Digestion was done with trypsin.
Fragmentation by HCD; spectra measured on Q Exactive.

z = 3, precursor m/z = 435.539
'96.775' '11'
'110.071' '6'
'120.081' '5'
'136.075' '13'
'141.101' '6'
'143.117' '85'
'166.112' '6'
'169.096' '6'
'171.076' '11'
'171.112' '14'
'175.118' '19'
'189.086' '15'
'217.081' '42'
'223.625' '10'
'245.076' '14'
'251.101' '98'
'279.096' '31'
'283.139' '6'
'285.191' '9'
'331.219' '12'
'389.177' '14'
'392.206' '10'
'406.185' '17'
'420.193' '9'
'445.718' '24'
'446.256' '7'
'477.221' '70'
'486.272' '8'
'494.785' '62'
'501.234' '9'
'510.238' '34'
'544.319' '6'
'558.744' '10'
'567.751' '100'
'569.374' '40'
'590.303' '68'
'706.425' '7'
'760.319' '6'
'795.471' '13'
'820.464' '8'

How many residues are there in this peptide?
A total of 11 residues.

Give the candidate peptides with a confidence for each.
1) GLDELSEDDRR [0.99]

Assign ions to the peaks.
175.118 [y1 +R], 331.219 [y2 +R], 166.112 [y2++], 223.625 [y3++ +D], 389.177 [y6++ +SED], 445.718 [y7++ +L], 510.238 [y8++ +E], 567.751 [y9++ +D], 171.112 [b2 +GL], 760.319 [y6-NH3], 501.234 [y8-H2O++], 558.744 [y9-H2O++], 143.117 [a2]